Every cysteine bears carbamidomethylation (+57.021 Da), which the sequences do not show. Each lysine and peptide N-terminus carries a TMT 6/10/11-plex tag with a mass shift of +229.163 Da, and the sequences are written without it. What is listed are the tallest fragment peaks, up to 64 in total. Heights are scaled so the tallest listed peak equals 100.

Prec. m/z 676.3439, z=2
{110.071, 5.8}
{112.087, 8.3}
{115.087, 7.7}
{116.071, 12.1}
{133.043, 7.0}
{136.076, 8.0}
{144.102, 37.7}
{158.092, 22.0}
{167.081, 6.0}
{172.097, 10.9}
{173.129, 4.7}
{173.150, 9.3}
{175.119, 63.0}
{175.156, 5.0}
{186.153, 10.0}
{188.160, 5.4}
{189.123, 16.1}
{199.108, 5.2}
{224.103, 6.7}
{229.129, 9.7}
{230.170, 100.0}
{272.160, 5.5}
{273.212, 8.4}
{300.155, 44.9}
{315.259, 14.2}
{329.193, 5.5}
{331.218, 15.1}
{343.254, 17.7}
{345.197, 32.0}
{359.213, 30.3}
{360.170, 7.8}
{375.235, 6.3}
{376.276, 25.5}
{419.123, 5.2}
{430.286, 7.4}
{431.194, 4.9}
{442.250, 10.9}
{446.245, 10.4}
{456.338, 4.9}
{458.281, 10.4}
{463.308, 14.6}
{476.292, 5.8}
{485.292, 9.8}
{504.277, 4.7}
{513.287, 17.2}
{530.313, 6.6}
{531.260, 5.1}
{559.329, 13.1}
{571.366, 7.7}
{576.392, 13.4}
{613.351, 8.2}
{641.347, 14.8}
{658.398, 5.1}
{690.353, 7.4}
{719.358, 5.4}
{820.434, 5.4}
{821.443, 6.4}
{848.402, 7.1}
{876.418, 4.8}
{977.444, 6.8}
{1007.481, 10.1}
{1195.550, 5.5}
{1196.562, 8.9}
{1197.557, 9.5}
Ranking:
1. DTICEESLR 0.90
Mods: only the fixed ones | Theoretical neutral mass: 1350.6652 Da | Precursor error: +5.9 ppm | Share of listed intensity explained: 36% | Backbone bonds with an ion: 7 of 8 | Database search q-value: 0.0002
Explained peaks: 230.170 = intact tag | 175.119 = y1 | 345.197 = b1 | 158.092 = y1-NH3 | 559.329 = b3 | 446.245 = b2 | 1007.481 = y8 | 112.087 = immonium R-NH3 | 848.402 = b5 | 133.043 = immonium C(cam) | 977.444 = b6 | 375.235 = y3 | 719.358 = b4 | 419.123 = CEE internal | 504.277 = y4

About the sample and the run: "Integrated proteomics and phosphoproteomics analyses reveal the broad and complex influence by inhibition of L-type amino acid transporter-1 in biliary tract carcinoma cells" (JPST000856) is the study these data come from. Taxonomy: Homo sapiens. Sample conditions: strain: KKU-055; material: biliary tract cancer cells; extract: whole proteome. Protein cleavage by trypsin. Acquisition instrument: Q Exactive.